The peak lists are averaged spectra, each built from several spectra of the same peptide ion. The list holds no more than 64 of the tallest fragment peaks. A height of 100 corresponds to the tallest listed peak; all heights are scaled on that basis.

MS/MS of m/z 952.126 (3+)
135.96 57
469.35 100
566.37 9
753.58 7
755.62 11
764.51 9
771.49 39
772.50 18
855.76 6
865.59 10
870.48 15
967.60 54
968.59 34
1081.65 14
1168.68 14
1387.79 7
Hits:
- YQ[Deamidated]ITPWHTELSNNTSNPVSTNPPAGK - 25%
- YQITPWHTELSN[Deamidated]NTSNPVSTNPPAGK - 20%
- YQITPWHTELSNN[Deamidated]TSNPVSTNPPAGK - 15%
- something unlisted - 40%
Positional isomers that this scan does not fully resolve.
Interpreted peaks, assuming the first:
469.35,y5
135.96,immonium Y
967.60,y10
771.49,y8
968.59,y10 iso1
772.50,y8 iso1
870.48,y9
1168.68,y12
1081.65,y11
566.37,y6-NH3
753.58,y8-H2O

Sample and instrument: The sample derives from Zea mays. Fragmented by HCD. MS2 resolution: low (0.5 m/z tolerance).